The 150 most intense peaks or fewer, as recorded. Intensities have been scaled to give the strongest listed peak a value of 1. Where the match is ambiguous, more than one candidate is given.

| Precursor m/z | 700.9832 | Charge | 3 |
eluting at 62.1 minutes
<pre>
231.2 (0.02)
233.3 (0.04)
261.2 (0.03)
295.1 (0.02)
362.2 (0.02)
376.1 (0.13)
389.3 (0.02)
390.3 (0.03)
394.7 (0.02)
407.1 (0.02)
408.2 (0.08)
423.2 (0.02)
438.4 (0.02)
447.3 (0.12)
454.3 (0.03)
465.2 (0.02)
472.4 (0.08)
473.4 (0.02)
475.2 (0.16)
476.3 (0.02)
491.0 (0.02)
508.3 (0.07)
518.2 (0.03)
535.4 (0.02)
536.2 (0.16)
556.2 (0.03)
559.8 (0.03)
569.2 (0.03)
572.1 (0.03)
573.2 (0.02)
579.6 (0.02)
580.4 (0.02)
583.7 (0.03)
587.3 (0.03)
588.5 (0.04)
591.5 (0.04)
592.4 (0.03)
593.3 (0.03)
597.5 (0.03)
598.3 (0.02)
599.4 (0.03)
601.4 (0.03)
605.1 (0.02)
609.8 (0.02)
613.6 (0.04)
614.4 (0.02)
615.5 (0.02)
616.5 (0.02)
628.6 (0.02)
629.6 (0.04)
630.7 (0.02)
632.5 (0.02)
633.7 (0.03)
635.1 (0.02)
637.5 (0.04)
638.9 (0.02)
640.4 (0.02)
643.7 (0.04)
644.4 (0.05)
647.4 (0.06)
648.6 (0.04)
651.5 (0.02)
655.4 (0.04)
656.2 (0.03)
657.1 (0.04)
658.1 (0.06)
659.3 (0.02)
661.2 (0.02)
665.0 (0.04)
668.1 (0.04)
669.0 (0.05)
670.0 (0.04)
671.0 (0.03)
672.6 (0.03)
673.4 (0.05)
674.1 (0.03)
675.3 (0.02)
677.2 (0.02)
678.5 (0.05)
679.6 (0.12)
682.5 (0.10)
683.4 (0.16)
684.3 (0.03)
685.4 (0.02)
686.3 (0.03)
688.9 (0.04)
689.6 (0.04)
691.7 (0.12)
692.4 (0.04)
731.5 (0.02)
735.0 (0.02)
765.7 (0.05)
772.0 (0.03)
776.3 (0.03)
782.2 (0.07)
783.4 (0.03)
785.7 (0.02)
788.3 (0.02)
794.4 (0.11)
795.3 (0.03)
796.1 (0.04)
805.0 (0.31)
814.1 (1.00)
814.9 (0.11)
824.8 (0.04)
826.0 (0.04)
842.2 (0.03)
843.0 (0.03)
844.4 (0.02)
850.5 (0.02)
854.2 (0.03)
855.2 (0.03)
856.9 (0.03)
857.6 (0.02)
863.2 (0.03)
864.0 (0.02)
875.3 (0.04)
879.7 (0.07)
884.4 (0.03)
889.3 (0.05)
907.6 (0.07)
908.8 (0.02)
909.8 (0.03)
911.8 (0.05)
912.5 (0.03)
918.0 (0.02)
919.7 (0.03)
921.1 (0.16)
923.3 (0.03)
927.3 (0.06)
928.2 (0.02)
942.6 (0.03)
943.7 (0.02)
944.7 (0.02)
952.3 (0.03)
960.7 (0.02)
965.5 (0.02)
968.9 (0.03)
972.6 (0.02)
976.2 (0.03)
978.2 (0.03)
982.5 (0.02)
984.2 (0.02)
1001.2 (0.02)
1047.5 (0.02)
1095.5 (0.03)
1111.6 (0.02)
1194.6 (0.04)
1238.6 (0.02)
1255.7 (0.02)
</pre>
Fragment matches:
| m/z | ion |
|---|---|
| 389.3 | y3 |
| 518.2 | y4 |
| 647.4 | y5 |
| 794.4 | y6 |
| 814.1 | y14++ |
| 921.1 | y16++ |
| 261.2 | b2 |
| 376.1 | b3 |
| 475.2 | b4 |
| 673.4 | b6 |
| 788.3 | b7 |
| 776.3 | y6-H2O |
| 805.0 | y14-H2O++ |
| 655.4 | b6-H2O |
| 447.3 | a4 |
| 476.3 | b4 isotope |
| 795.3 | y6 isotope |
Matches:
  FIDVPTDSDGM[+15.9949]IM[+15.9949]EELEK (confidence 99%)
Molecular formula: C89H141N19O35S2; Calculated mass: 2099.9279 Da; Precursor mass error: -0.1 ppm; Intensity explained: 33%; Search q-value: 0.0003; Protein: 2-aminoadipate transaminase (lysN, A0A031WGG4); Location: 140-157; Protein's organism: Clostridioides difficile

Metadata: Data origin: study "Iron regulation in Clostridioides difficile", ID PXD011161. Sample from Clostridioides difficile 050-P50-2011. Sample details: material: cells (cytoplasmic proteome); genotype: wild type; treatment: high iron; dose: 15 µM iron; time: exponential growth phase; medium: Clostridium difficile minimal medium (CDMM). Peptides were generated by digestion with trypsin. MS2 spectra: CID, acquired on LTQ Orbitrap Elite. MS2 resolution: low (0.5 m/z tolerance).